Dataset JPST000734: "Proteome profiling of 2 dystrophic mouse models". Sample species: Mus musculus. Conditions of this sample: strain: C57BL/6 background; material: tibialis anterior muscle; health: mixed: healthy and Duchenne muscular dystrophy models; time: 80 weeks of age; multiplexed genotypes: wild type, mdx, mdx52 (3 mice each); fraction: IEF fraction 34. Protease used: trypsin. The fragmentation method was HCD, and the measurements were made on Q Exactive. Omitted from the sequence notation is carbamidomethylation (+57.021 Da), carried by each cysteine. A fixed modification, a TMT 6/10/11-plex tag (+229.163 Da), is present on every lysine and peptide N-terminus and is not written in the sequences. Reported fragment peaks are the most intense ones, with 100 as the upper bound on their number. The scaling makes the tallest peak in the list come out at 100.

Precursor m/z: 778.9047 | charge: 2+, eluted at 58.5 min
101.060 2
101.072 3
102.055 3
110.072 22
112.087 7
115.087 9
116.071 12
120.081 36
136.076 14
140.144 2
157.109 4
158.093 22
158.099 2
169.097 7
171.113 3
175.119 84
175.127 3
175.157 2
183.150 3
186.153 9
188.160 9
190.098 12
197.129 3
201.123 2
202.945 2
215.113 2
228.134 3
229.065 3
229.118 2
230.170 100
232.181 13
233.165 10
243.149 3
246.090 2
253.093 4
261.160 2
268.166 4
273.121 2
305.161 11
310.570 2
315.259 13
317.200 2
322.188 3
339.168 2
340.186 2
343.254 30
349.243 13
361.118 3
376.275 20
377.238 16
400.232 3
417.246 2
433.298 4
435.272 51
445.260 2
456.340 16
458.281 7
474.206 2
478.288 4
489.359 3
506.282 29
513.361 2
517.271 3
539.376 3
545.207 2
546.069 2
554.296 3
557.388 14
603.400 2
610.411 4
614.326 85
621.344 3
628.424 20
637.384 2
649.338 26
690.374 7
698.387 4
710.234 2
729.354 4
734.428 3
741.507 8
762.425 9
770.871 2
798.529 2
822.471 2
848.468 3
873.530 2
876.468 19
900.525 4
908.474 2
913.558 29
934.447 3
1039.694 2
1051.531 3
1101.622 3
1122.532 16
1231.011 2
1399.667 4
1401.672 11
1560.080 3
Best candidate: FEE[Methyl]LNMDLFR
Certainty: highly likely, 90%
Not ruled out: none close
Modified residues: methylation on E3
Chemical formula: C68[13C]4H110N15[15N]O20S
Precursor error: +2.6 ppm
Intensity explained: 48%
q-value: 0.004
Protein match: Endoplasmic reticulum chaperone BiP (Hspa5, P20029)
Residues: 328-337
Organism: Mus musculus
Observed mass: 1555.795 Da
Residues the ladder does not order: M6-D7
Annotated peaks:
- immonium E, 102.055
- immonium R-17, 112.087
- immonium F, 120.081
- y1-18, 157.109
- y1-17, 158.093
- y1, 175.119
- intact tag, 230.170
- y2-17, 305.161
- y2, 322.188
- a1, 349.243
- internal NMD, 361.118
- b1, 377.238
- y3, 435.272
- internal LNMD, 474.206
- a2, 478.288
- b2, 506.282
- a3, 621.344
- b3, 649.338
- a4, 734.428
- b4, 762.425
- a5, 848.468
- b5, 876.468
- y7, 908.474
- y8, 1051.531
- b7, 1122.532